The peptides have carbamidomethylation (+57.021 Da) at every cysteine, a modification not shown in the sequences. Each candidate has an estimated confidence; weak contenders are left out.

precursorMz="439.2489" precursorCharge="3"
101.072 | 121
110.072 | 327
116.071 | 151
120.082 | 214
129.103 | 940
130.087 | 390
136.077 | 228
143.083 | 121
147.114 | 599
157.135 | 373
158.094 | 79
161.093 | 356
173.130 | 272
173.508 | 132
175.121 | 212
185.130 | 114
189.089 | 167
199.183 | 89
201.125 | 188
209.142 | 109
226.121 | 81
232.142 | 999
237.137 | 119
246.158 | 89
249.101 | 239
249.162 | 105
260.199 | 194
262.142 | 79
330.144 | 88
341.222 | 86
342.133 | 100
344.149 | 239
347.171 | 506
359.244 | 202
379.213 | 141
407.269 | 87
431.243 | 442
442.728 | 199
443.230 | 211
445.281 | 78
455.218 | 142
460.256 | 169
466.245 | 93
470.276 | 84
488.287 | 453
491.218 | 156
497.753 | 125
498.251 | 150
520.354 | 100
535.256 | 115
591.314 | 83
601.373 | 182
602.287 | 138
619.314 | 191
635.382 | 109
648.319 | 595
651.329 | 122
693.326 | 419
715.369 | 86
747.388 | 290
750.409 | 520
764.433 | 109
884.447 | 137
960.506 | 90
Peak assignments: 158.094: y1-NH3, 175.121: y1, 246.158: y2, 359.244: y3, 470.276: y4-H2O, 488.287: y4, 601.373: y5, 715.369: b6, 960.506: y8
First choice: LNKEETIELAR
Confidence: 90%
Mods: none
Molecular formula: C56H98N16O20
Calculated monoisotopic mass: 1314.7143 Da
Bond coverage: 6 of 10
Taxon: Saccharomyces cerevisiae
Residues whose order the peaks leave open: L1-K3, E4-T6

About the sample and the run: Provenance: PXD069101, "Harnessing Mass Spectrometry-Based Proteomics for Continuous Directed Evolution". The sample derives from Saccharomyces cerevisiae. Sample conditions: method: nano C18 LC, Orbitrap Fusion DDA, label-free. Proteins were cut into peptides with trypsin. Ion dissociation was performed by HCD.